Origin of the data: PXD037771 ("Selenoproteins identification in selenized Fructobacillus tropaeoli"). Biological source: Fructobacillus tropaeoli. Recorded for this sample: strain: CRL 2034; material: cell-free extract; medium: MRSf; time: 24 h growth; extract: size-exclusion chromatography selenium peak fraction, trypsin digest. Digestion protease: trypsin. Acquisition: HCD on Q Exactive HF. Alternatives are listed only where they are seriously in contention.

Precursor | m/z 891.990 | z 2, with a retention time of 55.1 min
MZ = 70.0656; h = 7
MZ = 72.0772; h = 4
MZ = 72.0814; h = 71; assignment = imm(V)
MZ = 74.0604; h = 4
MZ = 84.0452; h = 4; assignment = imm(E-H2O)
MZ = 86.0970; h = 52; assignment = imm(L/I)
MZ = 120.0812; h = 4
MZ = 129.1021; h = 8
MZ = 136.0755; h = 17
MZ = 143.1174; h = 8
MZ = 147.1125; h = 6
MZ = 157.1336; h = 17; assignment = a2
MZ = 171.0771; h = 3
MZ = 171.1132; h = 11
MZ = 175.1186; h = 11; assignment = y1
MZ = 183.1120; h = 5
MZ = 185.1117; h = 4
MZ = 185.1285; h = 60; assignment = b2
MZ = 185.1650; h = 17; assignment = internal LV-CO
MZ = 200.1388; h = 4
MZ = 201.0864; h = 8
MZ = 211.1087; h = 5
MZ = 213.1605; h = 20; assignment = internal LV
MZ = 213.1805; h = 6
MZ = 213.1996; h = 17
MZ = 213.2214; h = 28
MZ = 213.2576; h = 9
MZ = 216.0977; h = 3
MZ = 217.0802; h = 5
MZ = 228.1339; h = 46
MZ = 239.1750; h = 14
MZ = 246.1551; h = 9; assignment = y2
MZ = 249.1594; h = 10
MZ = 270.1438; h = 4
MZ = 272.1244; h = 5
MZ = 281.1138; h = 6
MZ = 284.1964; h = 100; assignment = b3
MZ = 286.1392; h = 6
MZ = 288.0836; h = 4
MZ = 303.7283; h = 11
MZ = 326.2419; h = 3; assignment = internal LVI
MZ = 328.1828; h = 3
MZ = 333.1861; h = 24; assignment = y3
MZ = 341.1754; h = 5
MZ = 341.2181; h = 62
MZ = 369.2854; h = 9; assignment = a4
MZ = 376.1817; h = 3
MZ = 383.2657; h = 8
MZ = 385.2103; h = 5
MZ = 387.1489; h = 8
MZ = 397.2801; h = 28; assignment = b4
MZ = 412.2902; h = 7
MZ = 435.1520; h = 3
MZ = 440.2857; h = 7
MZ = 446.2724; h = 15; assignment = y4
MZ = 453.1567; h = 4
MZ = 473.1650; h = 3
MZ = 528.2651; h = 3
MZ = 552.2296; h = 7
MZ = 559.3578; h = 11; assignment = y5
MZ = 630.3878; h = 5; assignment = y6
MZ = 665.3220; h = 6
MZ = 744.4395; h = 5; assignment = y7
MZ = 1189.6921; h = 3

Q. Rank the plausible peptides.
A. ALVIVDEGNQNALLSAR - secure, 99%

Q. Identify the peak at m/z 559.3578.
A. The ion y5 accounts for m/z 559.3578: the last 5 residues (LLSAR), charge 1+.

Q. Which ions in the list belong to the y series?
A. y1, y2, y3, y4, y5, y6 and y7.

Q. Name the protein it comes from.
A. Large ribosomal subunit protein uL4 (rplD, A0A3F3H028), residues 152 to 168.